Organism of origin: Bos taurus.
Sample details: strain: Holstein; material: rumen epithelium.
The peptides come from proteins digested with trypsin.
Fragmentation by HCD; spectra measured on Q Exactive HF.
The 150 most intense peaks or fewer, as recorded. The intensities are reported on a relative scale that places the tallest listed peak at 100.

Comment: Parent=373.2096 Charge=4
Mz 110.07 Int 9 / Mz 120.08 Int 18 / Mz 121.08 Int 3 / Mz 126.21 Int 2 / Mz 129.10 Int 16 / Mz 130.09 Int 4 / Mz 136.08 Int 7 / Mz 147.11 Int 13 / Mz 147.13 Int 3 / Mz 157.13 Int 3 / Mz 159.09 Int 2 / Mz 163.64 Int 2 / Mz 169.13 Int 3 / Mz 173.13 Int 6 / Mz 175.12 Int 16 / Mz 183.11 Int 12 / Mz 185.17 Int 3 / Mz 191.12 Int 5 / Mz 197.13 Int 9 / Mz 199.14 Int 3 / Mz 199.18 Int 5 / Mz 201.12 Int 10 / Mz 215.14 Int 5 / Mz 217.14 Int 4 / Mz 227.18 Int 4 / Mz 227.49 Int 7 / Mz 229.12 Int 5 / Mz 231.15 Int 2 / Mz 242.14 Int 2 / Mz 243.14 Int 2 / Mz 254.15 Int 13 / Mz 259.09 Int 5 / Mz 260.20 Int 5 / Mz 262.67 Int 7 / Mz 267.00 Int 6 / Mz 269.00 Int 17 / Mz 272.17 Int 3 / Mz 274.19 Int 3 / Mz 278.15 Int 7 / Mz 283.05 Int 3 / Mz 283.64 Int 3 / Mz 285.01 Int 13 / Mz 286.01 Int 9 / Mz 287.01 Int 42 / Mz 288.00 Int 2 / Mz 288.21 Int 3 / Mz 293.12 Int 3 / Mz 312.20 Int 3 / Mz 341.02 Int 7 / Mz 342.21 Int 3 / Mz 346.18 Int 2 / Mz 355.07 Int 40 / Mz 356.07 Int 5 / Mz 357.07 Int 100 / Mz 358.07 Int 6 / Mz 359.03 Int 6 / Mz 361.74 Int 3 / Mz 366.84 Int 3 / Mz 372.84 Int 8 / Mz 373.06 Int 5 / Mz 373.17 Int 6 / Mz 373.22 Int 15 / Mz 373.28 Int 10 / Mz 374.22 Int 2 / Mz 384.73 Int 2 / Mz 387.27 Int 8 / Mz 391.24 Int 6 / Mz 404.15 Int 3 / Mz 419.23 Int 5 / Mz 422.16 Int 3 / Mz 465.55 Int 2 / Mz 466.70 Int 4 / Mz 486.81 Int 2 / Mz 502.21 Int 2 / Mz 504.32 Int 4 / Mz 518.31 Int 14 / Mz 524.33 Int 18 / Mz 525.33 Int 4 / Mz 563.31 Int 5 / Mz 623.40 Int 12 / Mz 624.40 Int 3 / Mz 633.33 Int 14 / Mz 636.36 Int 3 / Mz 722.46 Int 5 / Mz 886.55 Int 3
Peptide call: AFKEEYVVHLVR
ID confidence: 99%
Competing matches: -
Modifications: none
Formula: C70H108N18O18
Calculated monoisotopic mass: 1488.8089 Da
Intensity explained: 22%
Bonds covered: 7 of 11
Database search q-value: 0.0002
Protein: Large ribosomal subunit protein mL39 (MRPL39, A0A3Q1M488)
Taxon: Bos taurus
Neutral mass: 1488.809 Da
Order not fixed by the main ion series: A1-F2, K3-Y6
Matched peaks: 110.07 -> immonium H | 120.08 -> immonium F | 121.08 -> immonium F M+1 | 136.08 -> immonium Y | 175.12 -> y1 | 191.12 -> a2 | 254.15 -> y4-NH3²⁺ | 262.67 -> y4²⁺ | 274.19 -> y2 | 312.20 -> y5²⁺ | 361.74 -> y6²⁺ | 387.27 -> y3 | 404.15 -> internal EEY-H2O | 422.16 -> internal EEY | 524.33 -> y4 | 525.33 -> y4 M+1 | 563.31 -> y9-H2O²⁺ | 623.40 -> y5 | 624.40 -> y5 M+1 | 636.36 -> y10²⁺ | 722.46 -> y6